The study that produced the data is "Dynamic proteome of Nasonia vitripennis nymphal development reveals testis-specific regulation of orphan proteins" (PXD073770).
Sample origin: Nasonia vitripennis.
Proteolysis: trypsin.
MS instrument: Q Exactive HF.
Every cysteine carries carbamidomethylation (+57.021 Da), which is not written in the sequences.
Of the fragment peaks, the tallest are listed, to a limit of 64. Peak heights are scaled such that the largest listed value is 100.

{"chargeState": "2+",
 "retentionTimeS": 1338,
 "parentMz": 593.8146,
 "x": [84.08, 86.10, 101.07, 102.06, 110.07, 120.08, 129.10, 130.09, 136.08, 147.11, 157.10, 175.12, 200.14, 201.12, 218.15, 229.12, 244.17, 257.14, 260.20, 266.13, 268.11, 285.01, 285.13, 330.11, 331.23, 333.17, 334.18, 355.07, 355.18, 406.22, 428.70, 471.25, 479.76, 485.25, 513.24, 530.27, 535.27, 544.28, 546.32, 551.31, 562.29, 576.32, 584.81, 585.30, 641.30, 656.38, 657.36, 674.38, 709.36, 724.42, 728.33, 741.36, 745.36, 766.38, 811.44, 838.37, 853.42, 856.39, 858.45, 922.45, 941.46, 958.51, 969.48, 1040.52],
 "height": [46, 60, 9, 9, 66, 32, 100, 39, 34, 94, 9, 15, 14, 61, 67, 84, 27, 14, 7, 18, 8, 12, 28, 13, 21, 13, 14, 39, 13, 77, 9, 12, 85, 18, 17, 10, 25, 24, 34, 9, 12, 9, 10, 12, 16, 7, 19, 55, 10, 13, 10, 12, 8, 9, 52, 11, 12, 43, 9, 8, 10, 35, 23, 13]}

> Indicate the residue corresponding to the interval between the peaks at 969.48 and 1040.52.
A gap of 71.04 fits alanine (A), residue mass 71.04.

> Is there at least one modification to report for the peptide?
No, there is none to report.

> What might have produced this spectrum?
{"VEFHQSQIAK": "99%"}

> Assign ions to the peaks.
147.11 (y1 +K), 218.15 (y2 +A), 331.23 (y3 +I), 546.32 (y5 +SQ), 674.38 (y6 +Q), 811.44 (y7 +H), 406.22 (y7++), 958.51 (y8 +F), 479.76 (y8++), 544.28 (y9++ +E), 229.12 (b2 +VE), 513.24 (b4 +FH), 641.30 (b5 +Q), 728.33 (b6 +S), 856.39 (b7 +Q), 428.70 (b7++), 969.48 (b8 +I), 1040.52 (b9 +A), 129.10 (y1-H2O), 130.09 (y1-NH3), 200.14 (y2-H2O), 656.38 (y6-H2O), 657.36 (y6-NH3), 471.25 (y8-NH3++), 535.27 (y9-H2O++), 201.12 (a2), 485.25 (a4), 584.81 (precursor-H2O++), 585.30 (precursor-NH3++), 257.14 (internal-FH-CO), 266.13 (internal-HQ), 285.13 (internal-FH), 84.08 (imm K-NH3), 86.10 (imm L/I), 101.07 (imm Q), 102.06 (imm E), 110.07 (imm H), 120.08 (imm F)